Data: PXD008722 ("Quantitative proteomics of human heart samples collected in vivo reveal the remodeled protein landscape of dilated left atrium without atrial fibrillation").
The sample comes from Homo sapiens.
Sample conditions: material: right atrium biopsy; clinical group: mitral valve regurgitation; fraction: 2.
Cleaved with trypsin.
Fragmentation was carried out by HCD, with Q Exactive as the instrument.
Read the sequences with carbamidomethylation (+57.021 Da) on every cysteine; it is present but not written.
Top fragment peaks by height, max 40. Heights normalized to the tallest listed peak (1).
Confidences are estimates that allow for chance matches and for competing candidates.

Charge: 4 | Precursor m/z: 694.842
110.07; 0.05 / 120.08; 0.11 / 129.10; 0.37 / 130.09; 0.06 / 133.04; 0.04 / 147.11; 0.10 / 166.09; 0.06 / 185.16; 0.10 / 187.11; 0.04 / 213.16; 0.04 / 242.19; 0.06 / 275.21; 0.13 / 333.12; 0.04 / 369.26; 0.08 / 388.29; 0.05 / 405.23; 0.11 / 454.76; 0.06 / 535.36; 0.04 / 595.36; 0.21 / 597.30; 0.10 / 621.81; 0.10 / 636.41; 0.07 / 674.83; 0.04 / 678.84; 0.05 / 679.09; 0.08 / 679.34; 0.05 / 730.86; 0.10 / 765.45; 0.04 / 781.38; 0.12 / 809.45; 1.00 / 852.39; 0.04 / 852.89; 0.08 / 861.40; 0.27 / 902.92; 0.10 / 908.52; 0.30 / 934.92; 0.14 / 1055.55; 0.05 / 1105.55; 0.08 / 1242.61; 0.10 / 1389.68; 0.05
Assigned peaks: immonium H (110.07); immonium F (120.08); y1-H2O (129.10); y1-NH3 (130.09); immonium C(cam) (133.04); y1 (147.11); a2 (185.16); b2 (213.16); internal-LK (242.19); y2 (275.21); internal-CTA (333.12); b3 (369.26); y3 (388.29); b7(2+) (405.23); b8(2+) (454.76); y4 (535.36); b5 (595.36); y10(2+) (621.81); y5 (636.41); prec-CH4SO(4+) (678.84); prec-CH4SO(4+)+i (679.09); prec-CH4SO(4+)+2i (679.34); y12(2+) (730.86); y6 (765.45); y13(2+) (781.38); b7 (809.45); y14-H2O(2+) (852.39); y14-NH3(2+) (852.89); y14(2+) (861.40); y15-CH4SO(2+) (902.92); b8 (908.52); y15(2+) (934.92); b9 (1055.55); y9 (1105.55); y10 (1242.61); y11 (1389.68)
Matches:
* LVRPEVDVM[Oxidation]CTAFHD[Dehydrated]NEETFLKK - 0.70
* LVRPEVDVM[Oxidation]CTAFHDNE[Dehydrated]ETFLKK - 0.20
Positional isomers that this scan does not fully resolve.
Protein: Albumin (ALB, P02768) | Neutral mass: 2775.339 Da